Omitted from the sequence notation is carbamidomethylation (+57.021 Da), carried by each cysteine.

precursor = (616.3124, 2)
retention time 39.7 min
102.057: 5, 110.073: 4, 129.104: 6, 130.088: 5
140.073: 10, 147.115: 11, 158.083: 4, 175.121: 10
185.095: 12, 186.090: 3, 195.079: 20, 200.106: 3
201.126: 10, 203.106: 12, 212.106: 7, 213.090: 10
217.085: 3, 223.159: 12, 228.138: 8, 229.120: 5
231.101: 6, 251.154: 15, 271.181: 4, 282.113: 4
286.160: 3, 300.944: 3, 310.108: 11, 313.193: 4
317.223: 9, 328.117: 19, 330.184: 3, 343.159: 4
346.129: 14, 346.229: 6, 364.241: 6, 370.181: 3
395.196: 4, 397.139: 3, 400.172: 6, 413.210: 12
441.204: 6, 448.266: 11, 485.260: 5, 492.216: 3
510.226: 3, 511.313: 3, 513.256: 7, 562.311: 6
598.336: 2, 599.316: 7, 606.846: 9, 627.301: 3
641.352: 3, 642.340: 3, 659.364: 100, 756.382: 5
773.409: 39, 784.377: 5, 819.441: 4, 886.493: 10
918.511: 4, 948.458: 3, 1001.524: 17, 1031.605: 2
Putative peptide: ETDLNPNMGIK
Reliability: firm
PTMs: none; Chemical formula: C51H86N14O19S; Explained intensity: 62%; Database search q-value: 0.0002; Observed mass: 1230.610 Da; Order taken from the database: E1-T2, G9-I10
Marked peaks:
102.057: 5 = a1, 110.073: 4 = ?, 129.104: 6 = y1-H2O, 130.088: 5 = y1-NH3
140.073: 10 = ?, 147.115: 11 = y1, 158.083: 4 = ?, 175.121: 10 = ?
185.095: 12 = ?, 186.090: 3 = ?, 195.079: 20 = ?, 200.106: 3 = ?
201.126: 10 = int(DL-CO), 203.106: 12 = a2, 212.106: 7 = int(NP), 213.090: 10 = b2-H2O
217.085: 3 = int(TD), 223.159: 12 = ?, 228.138: 8 = int(LN), 229.120: 5 = int(DL)
231.101: 6 = b2, 251.154: 15 = ?, 271.181: 4 = ?, 282.113: 4 = ?
286.160: 3 = ?, 300.944: 3 = ?, 310.108: 11 = ?, 313.193: 4 = ?
317.223: 9 = y3, 328.117: 19 = b3-H2O, 330.184: 3 = y6^2, 343.159: 4 = ?
346.129: 14 = b3, 346.229: 6 = ?, 364.241: 6 = ?, 370.181: 3 = ?
395.196: 4 = ?, 397.139: 3 = ?, 400.172: 6 = int(PNMG), 413.210: 12 = ?
441.204: 6 = b4-H2O, 448.266: 11 = y4, 485.260: 5 = ?, 492.216: 3 = ?
510.226: 3 = ?, 511.313: 3 = ?, 513.256: 7 = int(PNMGI), 562.311: 6 = y5
598.336: 2 = ?, 599.316: 7 = ?, 606.846: 9 = ?, 627.301: 3 = ?
641.352: 3 = ?, 642.340: 3 = y6-NH3, 659.364: 100 = y6, 756.382: 5 = y7-NH3
773.409: 39 = y7, 784.377: 5 = ?, 819.441: 4 = ?, 886.493: 10 = y8
918.511: 4 = ?, 948.458: 3 = ?, 1001.524: 17 = y9, 1031.605: 2 = ?

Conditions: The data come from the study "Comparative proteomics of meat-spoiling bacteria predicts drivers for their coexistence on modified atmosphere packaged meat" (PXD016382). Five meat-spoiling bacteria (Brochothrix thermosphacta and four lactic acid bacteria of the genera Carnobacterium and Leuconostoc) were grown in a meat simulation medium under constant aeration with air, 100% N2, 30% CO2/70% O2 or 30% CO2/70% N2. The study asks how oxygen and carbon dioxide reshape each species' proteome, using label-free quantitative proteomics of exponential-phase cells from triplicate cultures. The sample: material: bacterial cells; medium: meat simulation medium; time: exponential growth phase. Digestion was done with trypsin. The peptide ions were fragmented by HCD; the mass spectrometer was Q Exactive HF-X.